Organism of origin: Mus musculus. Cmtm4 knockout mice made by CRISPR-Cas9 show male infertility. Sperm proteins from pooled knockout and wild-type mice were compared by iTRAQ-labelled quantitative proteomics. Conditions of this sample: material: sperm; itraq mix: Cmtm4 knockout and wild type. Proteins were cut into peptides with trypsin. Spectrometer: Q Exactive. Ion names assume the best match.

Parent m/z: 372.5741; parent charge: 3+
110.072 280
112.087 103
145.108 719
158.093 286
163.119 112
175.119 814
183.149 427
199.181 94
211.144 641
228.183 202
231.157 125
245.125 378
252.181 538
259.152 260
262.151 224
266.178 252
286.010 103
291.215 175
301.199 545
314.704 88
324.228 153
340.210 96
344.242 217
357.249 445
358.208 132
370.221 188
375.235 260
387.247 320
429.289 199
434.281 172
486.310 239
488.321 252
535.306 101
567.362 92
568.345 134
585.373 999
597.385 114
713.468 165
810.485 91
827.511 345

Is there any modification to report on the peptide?
Yes, it bears an iTRAQ 4-plex tag on the N-terminus and an iTRAQ 4-plex tag on K2.

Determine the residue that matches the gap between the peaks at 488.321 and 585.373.
The observed gap, 97.052, agrees with the residue mass of proline (P), 97.053.

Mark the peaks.
m/z 175.119: y1
m/z 262.151: y2
m/z 375.235: y3
m/z 488.321: y4
m/z 585.373: y5
m/z 429.289: y6²⁺
m/z 259.152: b1
m/z 266.178: b2²⁺
m/z 314.704: b3²⁺
m/z 158.093: y1-NH3
m/z 245.125: y2-NH3
m/z 358.208: y3-NH3
m/z 567.362: y5-H2O
m/z 568.345: y5-NH3
m/z 231.157: a1
m/z 183.149: int. PL-CO
m/z 211.144: int. PL
m/z 324.228: int. PLI
m/z 112.087: imm(R-NH3)
m/z 145.108: intact tag

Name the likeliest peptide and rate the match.
[iTRAQ4plex]-NK[iTRAQ4plex]PLISR, probability 0.99

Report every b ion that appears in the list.
b1, b2 and b3.